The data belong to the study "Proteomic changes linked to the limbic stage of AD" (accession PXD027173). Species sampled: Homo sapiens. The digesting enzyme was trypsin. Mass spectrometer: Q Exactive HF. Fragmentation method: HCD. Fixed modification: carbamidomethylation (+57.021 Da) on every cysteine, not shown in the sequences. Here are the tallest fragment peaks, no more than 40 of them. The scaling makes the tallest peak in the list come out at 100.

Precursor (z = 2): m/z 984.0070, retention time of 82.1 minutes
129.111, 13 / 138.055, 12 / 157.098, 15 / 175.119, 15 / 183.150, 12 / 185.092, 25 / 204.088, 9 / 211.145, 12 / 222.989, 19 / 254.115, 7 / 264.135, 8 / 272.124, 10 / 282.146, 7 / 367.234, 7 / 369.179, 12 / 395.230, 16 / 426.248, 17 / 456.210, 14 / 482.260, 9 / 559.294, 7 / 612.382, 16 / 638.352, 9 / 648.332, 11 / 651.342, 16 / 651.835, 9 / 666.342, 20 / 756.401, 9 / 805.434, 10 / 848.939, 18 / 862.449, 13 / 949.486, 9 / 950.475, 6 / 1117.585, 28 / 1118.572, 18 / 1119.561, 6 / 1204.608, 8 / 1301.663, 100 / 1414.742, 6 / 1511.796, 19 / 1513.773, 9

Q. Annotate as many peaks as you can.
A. 157.098 (a2), 175.119 (y1), 183.150 (internal PL-CO), 185.092 (b2), 211.145 (internal PL), 254.115 (b3-H2O), 264.135 (internal PSP-H2O), 272.124 (b3), 282.146 (internal PSP), 369.179 (b4), 395.230 (internal PSPL), 426.248 (y4), 456.210 (b5), 559.294 (y13++), 638.352 (a7), 648.332 (b7-H2O), 651.342 (y15++), 666.342 (b7), 756.401 (y17++), 805.434 (y9), 862.449 (y10), 949.486 (y11), 1117.585 (y13), 1204.608 (y14), 1301.663 (y15), 1414.742 (y16), 1511.796 (y17)

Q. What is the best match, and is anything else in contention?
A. SPSPSPLPSPASGPGPGAPGPR 99%

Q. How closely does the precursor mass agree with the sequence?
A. Error +4.4 ppm vs. calculated m/z 984.0027.

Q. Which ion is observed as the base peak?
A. The ion at m/z 1301.663 is y15, corresponding to the last 15 residues (PSPASGPGPGAPGPR), charge 1+.

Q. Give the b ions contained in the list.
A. b2, b3, b4, b5 and b7.

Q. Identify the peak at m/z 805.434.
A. You are looking at y9 at m/z 805.434, which corresponds to the last 9 residues (PGPGAPGPR), charge 1+.